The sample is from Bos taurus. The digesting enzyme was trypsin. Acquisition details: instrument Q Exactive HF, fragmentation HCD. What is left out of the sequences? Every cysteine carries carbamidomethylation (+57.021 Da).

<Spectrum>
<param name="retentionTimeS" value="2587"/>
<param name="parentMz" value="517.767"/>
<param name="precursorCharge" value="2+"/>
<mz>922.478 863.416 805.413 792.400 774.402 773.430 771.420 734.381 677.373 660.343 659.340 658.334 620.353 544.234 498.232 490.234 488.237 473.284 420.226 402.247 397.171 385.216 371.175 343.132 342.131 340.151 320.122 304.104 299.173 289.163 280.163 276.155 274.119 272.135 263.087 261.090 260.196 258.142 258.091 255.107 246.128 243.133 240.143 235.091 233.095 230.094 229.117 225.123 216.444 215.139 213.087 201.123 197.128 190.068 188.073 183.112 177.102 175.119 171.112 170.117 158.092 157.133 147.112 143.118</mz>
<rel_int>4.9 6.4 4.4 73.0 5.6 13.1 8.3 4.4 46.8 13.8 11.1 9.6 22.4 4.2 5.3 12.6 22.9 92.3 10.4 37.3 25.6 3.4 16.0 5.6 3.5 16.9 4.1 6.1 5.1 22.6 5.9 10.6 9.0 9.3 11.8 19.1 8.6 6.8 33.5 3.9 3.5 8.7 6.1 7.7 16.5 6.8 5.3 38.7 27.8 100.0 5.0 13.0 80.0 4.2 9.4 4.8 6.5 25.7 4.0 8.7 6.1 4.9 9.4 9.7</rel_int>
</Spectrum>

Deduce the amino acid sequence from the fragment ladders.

The neutral mass is 1033.519 Da for the 2+ precursor at m/z 517.767.

y series, read from the C-terminus, starting from water plus a proton (19.018):
y1 175.119: +156.101 = R
y2 289.163: +114.044 = N
y3 402.247: +113.084 = L/I
y4 473.284: +71.037 = A
y5 620.353: +147.069 = F
y6 677.373: +57.020 = G
y7 792.400: +115.027 = D
Gap from the last y ion to MH+: 242.13 = a gap, perhaps E + L/I, or K + N

Partial sequence: {242.13}DGFALNR. Mass does not tell L from I, so L stands for either.

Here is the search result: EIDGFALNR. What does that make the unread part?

EI accounts for the 242.13 gap (calc. 242.127).
Calculated mass 1033.519 Da; observed 1033.519 Da.

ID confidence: very strong
Fragment matches: y1-NH3 (158.09) | y1 (175.12) | ID-CO internal (201.12) | a2 (215.14) | b2-H2O (225.12) | ID internal (229.12) | b2 (243.13) | y2-NH3 (272.14) | y2 (289.16) | ALN internal (299.17) | DGF internal (320.12) | b3-H2O (340.15) | y3-NH3 (385.22) | b4-H2O (397.17) | y3 (402.25) | y4 (473.28) | y5 (620.35) | y6-NH3 (660.34) | y6 (677.37) | y7 (792.40)